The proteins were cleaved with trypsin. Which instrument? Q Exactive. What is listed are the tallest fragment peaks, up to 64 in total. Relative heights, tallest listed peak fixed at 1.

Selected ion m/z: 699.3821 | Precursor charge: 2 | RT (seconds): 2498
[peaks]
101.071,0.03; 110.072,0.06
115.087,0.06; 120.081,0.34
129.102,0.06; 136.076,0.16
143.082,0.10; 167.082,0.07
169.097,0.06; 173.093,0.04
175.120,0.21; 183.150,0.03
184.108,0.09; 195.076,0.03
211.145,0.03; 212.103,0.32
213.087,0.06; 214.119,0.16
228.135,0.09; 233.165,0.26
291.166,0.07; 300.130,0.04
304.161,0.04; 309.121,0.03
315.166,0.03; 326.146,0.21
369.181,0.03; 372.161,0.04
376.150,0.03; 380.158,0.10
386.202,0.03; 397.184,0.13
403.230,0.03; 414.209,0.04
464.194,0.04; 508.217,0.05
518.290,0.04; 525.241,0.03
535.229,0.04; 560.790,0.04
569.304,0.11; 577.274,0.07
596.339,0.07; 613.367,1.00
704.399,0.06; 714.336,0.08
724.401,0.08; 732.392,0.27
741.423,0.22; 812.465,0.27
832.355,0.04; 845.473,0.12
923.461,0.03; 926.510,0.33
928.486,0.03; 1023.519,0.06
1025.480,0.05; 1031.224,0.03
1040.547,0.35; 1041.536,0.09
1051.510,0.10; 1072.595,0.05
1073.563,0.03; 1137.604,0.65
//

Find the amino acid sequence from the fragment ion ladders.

The precursor ion at m/z 699.3821 carries charge 2+, so its neutral mass is 1396.750 Da.

Beginning at water plus a proton (19.018), read the y ions from the C-terminus:
y1 175.120: +156.102 = R
y2 304.161: +129.041 = E
y3 403.230: +99.069 = V
y5 613.367: +210.137 = perhaps L/I + P (order unknown)
y6 741.423: +128.056 = Q
y7 812.465: +71.042 = A
y8 926.510: +114.045 = N
y9 1040.547: +114.037 = N
y10 1137.604: +97.057 = P
Between the last y ion and the whole peptide (MH+): 260.15 = perhaps F + L/I (order unknown)

Sequence with mass gaps: [260.15 Da]PNNAQ[210.137 Da]VER.

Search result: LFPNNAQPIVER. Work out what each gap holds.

Gap 260.15 -> LF (260.152)
Gap 210.137 -> PI (210.137)
Calculated mass 1396.746 Da; observed 1396.750 Da.

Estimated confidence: almost certain, 99%
Peak annotations: 101.071 = imm. Q | 120.081 = imm. F | 175.120 = y1 | 183.150 = internal PI-CO | 184.108 = internal PN-CO | 211.145 = internal PI | 212.103 = internal PN | 233.165 = a2 | 300.130 = internal NNA | 304.161 = y2 | 326.146 = internal PNN | 386.202 = y3-NH3 | 397.184 = internal PNNA | 403.230 = y3 | 525.241 = internal PNNAQ | 560.790 = y10-NH3++ | 569.304 = y10++ | 596.339 = y5-NH3 | 613.367 = y5 | 724.401 = y6-NH3 | 741.423 = y6 | 812.465 = y7 | 926.510 = y8 | 1023.519 = y9-NH3 | 1040.547 = y9 | 1137.604 = y10
Likely interfering peptide: AAAINIIPSTTGAAK [z=2] - 143.082 = b2 | 214.119 = b3 | 732.392 = y8 | 845.473 = y9 | 1072.595 = y11